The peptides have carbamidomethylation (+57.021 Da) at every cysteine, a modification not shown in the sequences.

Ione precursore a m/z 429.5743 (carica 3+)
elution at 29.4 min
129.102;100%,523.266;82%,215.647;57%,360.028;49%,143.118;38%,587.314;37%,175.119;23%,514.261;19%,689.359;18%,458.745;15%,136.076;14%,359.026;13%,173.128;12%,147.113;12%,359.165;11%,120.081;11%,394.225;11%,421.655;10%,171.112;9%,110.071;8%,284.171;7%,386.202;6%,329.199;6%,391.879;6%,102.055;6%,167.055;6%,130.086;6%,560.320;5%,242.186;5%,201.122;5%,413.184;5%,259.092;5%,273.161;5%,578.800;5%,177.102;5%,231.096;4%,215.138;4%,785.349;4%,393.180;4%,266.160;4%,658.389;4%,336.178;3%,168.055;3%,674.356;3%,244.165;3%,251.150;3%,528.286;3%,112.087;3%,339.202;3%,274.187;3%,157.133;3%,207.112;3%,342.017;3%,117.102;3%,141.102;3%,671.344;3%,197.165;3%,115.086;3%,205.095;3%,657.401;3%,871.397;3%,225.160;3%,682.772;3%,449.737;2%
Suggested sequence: LKEEIEDVRR [0.99]
Mods: none
Elemental formula: C54H95N17O19
Theoretical neutral mass: 1285.6990 Da
Error: +1.6 ppm
Matched intensity: 40%
Bonds covered: 8 of 9
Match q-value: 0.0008
Measured neutral mass: 1285.701 Da
Annotated peaks: y1 175.119, y3^2 215.647, y4^2 273.161, y5 674.356, y6^2 394.225, y7^2 458.745, y8^2 523.266, y9^2 587.314, y9^3 391.879, b2 242.186, y4-NH3 528.286, y7-H2O^2 449.737, y8-H2O^2 514.261, y9-NH3^2 578.800, b2-NH3 225.160, imm(E) 102.055, imm(R-NH3) 112.087

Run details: The sample is from Marchantia polymorpha. Conditions of this sample: run type: fraction series; material: thallus with rhizoids; pooled conditions: Tak-1, Tak-2, Mpfer-1, Mpmri-1; extract: strong cation exchange fractionation; fraction: SCX fraction 8. Proteins were digested with trypsin. Acquisition: HCD on Q Exactive Plus.